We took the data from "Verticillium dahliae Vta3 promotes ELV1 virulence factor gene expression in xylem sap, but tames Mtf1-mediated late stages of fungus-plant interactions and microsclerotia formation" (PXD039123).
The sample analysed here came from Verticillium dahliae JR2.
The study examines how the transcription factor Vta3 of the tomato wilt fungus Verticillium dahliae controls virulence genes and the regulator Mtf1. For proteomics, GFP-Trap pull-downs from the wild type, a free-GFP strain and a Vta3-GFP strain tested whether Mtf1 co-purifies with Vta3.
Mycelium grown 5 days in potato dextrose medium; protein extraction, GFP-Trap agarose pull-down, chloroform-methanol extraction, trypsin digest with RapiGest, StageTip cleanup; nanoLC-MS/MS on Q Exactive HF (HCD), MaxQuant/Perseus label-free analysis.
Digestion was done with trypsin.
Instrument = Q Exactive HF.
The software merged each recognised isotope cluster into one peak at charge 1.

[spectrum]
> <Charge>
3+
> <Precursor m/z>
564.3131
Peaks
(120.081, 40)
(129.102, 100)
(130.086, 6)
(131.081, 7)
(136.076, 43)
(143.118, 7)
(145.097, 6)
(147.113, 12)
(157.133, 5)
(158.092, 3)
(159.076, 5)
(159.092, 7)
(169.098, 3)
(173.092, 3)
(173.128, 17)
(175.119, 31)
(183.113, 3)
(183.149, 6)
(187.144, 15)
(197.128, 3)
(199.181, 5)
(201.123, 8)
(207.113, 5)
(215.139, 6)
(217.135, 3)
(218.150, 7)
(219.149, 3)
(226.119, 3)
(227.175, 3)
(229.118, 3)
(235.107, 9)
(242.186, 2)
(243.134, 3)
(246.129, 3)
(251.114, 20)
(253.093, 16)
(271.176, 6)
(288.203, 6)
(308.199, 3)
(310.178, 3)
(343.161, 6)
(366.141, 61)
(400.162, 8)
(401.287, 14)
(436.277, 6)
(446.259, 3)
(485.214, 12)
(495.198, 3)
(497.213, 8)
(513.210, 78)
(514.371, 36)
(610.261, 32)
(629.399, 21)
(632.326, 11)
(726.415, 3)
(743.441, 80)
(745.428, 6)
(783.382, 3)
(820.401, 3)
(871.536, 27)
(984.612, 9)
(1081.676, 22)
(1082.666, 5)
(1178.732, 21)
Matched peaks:
743.441 → y6
513.210 → b4
366.141 → b3
120.081 → immonium F
514.371 → y4
610.261 → b5
175.119 → y1
871.536 → y7
1081.676 → y9
629.399 → y5
1178.732 → y10
251.114 → b2
253.093 → int. HD
401.287 → y3
485.214 → a4
984.612 → y8
497.213 → int. HDFP
400.162 → int. HDF
201.123 → int. DL-CO
288.203 → y2
343.161 → int. NDL
271.176 → y2-NH3
199.181 → int. LL-CO
308.199 → int. PPL
726.415 → y6-NH3
820.401 → b7
229.118 → int. DL
158.092 → y1-NH3
495.198 → b4-H2O
227.175 → int. LL
242.186 → int. LK
Top candidate: [+42.0106]-AHDFPPLKNDLLLR
Reliability: very high
Modifications: acetylation on the N-terminus; Chemical formula: C78H123N21O21; Bonds covered: 12 of 13; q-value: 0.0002